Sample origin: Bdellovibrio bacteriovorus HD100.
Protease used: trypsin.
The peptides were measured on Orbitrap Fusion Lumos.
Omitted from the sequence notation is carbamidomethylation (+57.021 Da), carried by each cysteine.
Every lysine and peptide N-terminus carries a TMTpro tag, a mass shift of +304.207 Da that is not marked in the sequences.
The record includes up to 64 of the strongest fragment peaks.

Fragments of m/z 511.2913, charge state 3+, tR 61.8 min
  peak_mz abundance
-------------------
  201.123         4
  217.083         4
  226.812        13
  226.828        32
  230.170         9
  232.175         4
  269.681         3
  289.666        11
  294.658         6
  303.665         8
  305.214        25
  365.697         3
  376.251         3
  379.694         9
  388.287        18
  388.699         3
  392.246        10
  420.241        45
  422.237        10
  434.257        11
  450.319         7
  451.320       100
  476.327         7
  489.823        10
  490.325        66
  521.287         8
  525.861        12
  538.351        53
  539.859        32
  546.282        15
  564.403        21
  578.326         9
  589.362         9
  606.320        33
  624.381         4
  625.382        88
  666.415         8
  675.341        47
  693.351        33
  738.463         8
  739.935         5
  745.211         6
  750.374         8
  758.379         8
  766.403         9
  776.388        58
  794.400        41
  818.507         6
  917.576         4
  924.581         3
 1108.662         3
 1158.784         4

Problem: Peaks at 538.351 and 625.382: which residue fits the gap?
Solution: Delta = 87.031; match: serine (S) (residue mass 87.032).

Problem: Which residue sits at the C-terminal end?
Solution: Lysine, symbol K.

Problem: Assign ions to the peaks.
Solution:
  201.123 LS internal
  269.681 y2²⁺
  305.214 cleaved tag
  392.246 a1
  420.241 b1
  451.320 y1
  538.351 y2
  578.326 a2
  606.320 b2
  625.382 y3
  675.341 b3-H2O
  693.351 b3
  738.463 y4
  766.403 a4
  776.388 b4-H2O
  794.400 b4

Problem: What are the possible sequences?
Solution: {"DWSTLSSK": "99%"}

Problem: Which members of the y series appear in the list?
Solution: y1, y2, y3 and y4.

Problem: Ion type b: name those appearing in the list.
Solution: b1, b2, b3 and b4.

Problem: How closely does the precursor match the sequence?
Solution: The mass error is -1.2 ppm, as the calculated m/z is 511.2919.